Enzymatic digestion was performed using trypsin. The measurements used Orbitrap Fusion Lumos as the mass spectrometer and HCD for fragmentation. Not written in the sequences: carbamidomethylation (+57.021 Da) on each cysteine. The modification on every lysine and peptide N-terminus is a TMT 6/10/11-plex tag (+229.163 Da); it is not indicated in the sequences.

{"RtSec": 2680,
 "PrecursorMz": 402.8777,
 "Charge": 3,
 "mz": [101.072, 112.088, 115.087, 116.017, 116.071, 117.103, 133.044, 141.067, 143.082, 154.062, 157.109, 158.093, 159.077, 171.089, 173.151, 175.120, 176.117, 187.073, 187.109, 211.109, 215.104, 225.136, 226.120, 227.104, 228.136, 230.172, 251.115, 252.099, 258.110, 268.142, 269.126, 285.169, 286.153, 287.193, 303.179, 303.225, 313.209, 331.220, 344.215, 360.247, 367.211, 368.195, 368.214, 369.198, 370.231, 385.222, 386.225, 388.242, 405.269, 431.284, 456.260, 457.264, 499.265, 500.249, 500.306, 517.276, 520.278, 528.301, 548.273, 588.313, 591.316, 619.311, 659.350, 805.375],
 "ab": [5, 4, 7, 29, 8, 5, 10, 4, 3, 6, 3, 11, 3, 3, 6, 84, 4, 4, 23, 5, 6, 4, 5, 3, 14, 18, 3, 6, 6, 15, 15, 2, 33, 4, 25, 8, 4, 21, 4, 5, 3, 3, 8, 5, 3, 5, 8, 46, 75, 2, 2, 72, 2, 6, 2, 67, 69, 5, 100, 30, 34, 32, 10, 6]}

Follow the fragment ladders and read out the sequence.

The precursor has m/z 402.8777 and charge 3+, which gives a neutral mass of 1205.611 Da.

y ions: C-terminus first, starting mass water plus a proton (19.018):
y1 175.120: +156.102 = R
y2 303.179: +128.059 = Q
y4 517.276: +214.097 = a gap (could be D + V, in either order)
y5 588.313: +71.037 = A
y6 659.350: +71.037 = A
Last y ion to whole peptide (MH+): 547.27 = a gap, left open

b fragments, read from the N-terminus, starting with one proton (1.007):
b1 331.220: +330.213 = T with the terminal +229.16
b2 388.242: +57.022 = G
b3 548.273: +160.031 = C(+57.02)
b4 619.311: +71.038 = A
b 805.375: +186.064 = a gap (could be W, or A + D, or E + G, in either order)
The whole peptide (MH+ - H2O) lies 383.23 above the last b ion, matching a gap, left open

From b 805.375, y 517.276 and the neutral mass: 115.03 = D
From b 805.375, y 303.179 and the neutral mass: 99.07 = V

So the match is TGCAADVQR, and its mass works out to 1205.603 Da.

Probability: 99%
Fragment matches: 175.120 = y1 | 303.179 = y2 | 517.276 = y4 | 588.313 = y5 | 659.350 = y6 | 331.220 = b1 | 388.242 = b2 | 548.273 = b3 | 619.311 = b4 | 805.375 = b6 | 157.109 = y1-H2O | 158.093 = y1-NH3 | 285.169 = y2-H2O | 286.153 = y2-NH3 | 385.222 = y3-NH3 | 499.265 = y4-H2O | 500.249 = y4-NH3 | 370.231 = b2-H2O | 303.225 = a1 | 360.247 = a2 | 520.278 = a3 | 591.316 = a4 | 115.087 = int. AA-CO | 143.082 = int. AA | 159.077 = int. AD-CO | 187.073 = int. AD | 187.109 = int. DV-CO | 215.104 = int. DV | 228.136 = int. VQ | 258.110 = int. AAD | 101.072 = imm. Q | 112.088 = imm. R-NH3 | 133.044 = imm. C(cam) | 230.172 = intact tag